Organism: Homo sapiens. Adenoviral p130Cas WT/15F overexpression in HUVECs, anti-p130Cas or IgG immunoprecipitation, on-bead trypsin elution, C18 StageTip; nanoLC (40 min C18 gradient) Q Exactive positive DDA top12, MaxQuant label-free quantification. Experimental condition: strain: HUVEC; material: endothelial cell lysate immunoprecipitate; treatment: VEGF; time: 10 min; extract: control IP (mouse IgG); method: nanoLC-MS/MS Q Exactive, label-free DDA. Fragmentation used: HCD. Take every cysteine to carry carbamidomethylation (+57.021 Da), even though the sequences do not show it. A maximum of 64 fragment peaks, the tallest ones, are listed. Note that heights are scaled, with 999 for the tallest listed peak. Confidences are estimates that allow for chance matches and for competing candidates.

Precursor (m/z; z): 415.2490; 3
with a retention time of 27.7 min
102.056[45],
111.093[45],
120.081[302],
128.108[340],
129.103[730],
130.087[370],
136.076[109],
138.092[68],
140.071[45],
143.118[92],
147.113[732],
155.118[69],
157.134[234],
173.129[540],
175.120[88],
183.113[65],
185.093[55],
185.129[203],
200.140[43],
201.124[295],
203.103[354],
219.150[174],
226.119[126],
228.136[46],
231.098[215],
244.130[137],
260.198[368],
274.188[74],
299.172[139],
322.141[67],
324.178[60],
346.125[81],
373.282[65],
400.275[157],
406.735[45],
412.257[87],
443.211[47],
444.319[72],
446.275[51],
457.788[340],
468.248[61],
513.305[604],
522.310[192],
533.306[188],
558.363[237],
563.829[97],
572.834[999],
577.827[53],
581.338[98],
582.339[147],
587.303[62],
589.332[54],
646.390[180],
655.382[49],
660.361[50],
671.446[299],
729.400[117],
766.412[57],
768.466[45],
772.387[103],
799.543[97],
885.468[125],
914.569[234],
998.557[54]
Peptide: VTEDKINALIK
Chance of being right: 99%
Other possibilities: none in contention
PTMs: none; Calculated mass: 1242.7184 Da; Cleavages seen: 10 of 10; Protein: Large ribosomal subunit protein P1 (RPLP1, P05386); Location: 23-33
Peaks accounted for:
102.056[45] Imm-E,
111.093[45] unassigned,
120.081[302] unassigned,
128.108[340] unassigned,
129.103[730] y1-H2O,
130.087[370] y1-NH3,
136.076[109] unassigned,
138.092[68] unassigned,
140.071[45] unassigned,
143.118[92] unassigned,
147.113[732] y1,
155.118[69] unassigned,
157.134[234] int AL-CO,
173.129[540] a2,
175.120[88] unassigned,
183.113[65] b2-H2O,
185.093[55] unassigned,
185.129[203] int AL,
200.140[43] int IN-CO,
201.124[295] b2,
203.103[354] int TE-CO,
219.150[174] unassigned,
226.119[126] unassigned,
228.136[46] int IN,
231.098[215] int TE,
244.130[137] int DK,
260.198[368] y2,
274.188[74] unassigned,
299.172[139] int INA,
322.141[67] unassigned,
324.178[60] unassigned,
346.125[81] int TED,
373.282[65] y3,
400.275[157] y7 2+,
406.735[45] unassigned,
412.257[87] int INAL,
443.211[47] unassigned,
444.319[72] y4,
446.275[51] unassigned,
457.788[340] y8 2+,
468.248[61] unassigned,
513.305[604] y9-H2O 2+,
522.310[192] y9 2+,
533.306[188] unassigned,
558.363[237] y5,
563.829[97] y10-H2O 2+,
572.834[999] y10 2+,
577.827[53] unassigned,
581.338[98] unassigned,
582.339[147] unassigned,
587.303[62] unassigned,
589.332[54] unassigned,
646.390[180] unassigned,
655.382[49] unassigned,
660.361[50] unassigned,
671.446[299] y6,
729.400[117] unassigned,
766.412[57] unassigned,
768.466[45] unassigned,
772.387[103] unassigned,
799.543[97] y7,
885.468[125] unassigned,
914.569[234] y8,
998.557[54] unassigned